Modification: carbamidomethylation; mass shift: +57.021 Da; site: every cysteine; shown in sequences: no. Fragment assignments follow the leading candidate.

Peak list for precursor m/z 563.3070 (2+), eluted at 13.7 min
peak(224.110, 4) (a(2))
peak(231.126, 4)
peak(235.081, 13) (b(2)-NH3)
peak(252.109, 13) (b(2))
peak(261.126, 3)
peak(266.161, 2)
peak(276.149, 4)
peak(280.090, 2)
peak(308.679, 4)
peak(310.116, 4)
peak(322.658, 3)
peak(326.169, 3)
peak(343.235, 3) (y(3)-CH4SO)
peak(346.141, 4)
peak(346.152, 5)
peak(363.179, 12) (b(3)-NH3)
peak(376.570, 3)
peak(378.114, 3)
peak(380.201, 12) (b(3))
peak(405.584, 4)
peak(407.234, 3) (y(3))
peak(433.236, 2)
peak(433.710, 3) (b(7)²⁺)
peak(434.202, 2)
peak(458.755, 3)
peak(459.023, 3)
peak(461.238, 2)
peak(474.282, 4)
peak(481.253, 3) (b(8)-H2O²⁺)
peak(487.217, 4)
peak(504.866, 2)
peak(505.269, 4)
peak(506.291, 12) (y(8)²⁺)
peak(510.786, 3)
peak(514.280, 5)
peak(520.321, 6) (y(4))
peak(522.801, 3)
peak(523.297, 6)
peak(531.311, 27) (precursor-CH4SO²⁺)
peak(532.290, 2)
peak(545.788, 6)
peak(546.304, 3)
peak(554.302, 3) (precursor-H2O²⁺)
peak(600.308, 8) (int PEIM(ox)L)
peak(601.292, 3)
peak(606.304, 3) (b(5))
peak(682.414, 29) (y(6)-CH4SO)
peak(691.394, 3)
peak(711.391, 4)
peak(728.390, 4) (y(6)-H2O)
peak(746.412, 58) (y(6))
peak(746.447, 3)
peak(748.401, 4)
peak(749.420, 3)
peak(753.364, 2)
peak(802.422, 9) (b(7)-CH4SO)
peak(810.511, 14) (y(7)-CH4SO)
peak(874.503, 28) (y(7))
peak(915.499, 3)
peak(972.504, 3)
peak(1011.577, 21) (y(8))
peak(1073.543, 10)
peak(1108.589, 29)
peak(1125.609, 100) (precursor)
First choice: NHKPEIM(ox)LK
Probability: 0.99
Alternative assignments: nothing close
Monoisotopic mass: 1124.6012 Da; Mass error: -1.6 ppm; Intensity explained: 70%; Source protein: Aspartate--tRNA(Asp/Asn) ligase (aspS, Q9A734); Residues the ladder does not order: P4-E5, L8-K9

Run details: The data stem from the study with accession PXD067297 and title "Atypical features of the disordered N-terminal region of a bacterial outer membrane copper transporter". Derived from Caulobacter vibrioides NA1000. Sample conditions: strain: NA1000; medium: PYE. Protease used: trypsin. The instrument in this experiment was timsTOF Pro.